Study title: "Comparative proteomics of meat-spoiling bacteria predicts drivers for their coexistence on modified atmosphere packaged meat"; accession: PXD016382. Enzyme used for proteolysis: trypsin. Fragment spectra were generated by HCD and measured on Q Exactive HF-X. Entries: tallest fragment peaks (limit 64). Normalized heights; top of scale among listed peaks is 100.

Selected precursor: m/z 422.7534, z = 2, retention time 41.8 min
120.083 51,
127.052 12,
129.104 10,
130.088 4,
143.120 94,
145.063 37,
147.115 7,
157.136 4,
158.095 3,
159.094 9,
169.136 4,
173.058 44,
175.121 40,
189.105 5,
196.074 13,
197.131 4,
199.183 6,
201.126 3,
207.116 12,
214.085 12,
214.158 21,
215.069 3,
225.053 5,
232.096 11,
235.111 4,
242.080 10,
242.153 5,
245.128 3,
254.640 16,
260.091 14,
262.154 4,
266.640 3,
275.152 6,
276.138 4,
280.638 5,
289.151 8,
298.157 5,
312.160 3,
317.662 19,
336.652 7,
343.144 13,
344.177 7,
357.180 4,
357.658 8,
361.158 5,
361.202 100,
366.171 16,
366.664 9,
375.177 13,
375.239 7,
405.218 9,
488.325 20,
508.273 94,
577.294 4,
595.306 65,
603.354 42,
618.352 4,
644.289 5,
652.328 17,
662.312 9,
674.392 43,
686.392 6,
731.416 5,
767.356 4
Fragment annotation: 143.120 a1 | 158.095 y1-NH3 | 175.121 y1 | 214.158 a2 | 242.153 b2 | 245.128 y2-NH3 | 262.154 y2 | 357.180 b3 | 375.239 y3 | 488.325 y4 | 603.354 y5 | 674.392 y6
Possible peptides: {"(+57.02)-IADLISR": "fair"}
Neutral mass: 843.492 Da